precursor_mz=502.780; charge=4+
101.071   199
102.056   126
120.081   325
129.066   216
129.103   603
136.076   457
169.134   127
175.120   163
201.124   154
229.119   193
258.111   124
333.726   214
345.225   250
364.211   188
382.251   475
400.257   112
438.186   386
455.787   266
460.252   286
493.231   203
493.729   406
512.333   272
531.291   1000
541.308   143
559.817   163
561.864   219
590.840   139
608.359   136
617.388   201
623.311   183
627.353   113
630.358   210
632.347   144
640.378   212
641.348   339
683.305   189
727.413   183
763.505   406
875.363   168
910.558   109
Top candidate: TGKIGDGKIFTYPVADAVR
Confidence: probable
Other contenders: none in contention
Modified residues: none
Theoretical neutral mass: 2007.0789 Da
Intensity explained: 44%
Bond coverage: 8 of 18
Source protein: Nitrogen regulatory protein P-II (DEACI_2355, A0A8S0W3H4)
Order not fixed by the main ion series: T1-I4, G5-T11, A17-V18
Matched peaks: y5 (531.291), b4-H2O (382.251), imm. Y (136.076), b12^2+ (641.348), imm. F (120.081), y4 (460.252), y3 (345.225), y6 (630.358), y7^2+ (364.211), y7 (727.413), y1 (175.120), b11^2+ (559.817), b12-H2O^2+ (632.347), int ADA (258.111), b4 (400.257)

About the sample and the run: Taxon: Acididesulfobacillus acetoxydans. Recorded for this sample: strain: DSM 29876; material: cells; medium: anoxic basal medium with glycerol and yeast extract; time: mid-exponential phase; treatment: sulfate as electron acceptor (20 mM sulfate). The peptides result from digestion with trypsin. Instrument = Orbitrap Exploris 480; fragmentation = HCD.